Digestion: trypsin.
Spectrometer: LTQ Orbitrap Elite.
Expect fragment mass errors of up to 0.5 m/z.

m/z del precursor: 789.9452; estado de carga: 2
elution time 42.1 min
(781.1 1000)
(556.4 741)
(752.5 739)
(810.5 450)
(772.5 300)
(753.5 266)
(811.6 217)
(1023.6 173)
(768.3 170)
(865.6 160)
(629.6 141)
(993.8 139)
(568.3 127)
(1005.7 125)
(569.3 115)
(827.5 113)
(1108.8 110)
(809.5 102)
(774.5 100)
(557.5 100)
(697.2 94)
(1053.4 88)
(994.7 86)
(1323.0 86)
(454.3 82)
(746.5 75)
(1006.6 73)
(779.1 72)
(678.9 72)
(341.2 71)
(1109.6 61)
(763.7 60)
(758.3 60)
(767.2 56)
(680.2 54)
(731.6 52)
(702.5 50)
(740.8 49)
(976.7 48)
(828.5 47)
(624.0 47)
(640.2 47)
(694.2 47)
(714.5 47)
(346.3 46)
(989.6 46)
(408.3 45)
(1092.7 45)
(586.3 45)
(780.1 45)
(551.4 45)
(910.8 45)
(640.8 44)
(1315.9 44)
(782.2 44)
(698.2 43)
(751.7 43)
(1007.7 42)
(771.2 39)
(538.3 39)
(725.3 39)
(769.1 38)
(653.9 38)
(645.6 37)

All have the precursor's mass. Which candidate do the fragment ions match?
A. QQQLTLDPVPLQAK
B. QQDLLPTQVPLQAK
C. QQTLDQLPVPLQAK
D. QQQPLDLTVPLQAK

C.

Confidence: 99%
Identified fragments: y3 (346.3), y5 (556.4), y7 (752.5), y8 (865.6), y9 (993.8), y10 (1108.8), y12 (1323.0), b5 (586.3), b6 (714.5), b7 (827.5), b9 (1023.6), y9-NH3 (976.7), b3-NH3 (341.2), b4-NH3 (454.3), b5-H2O (568.3), b7-H2O (809.5), b7-NH3 (810.5), a10 (1092.7), prec-H2O^2 (781.1), y5+i (557.5), y7+i (753.5), b7-NH3+i (811.6), b7+i (828.5), y9+i (994.7)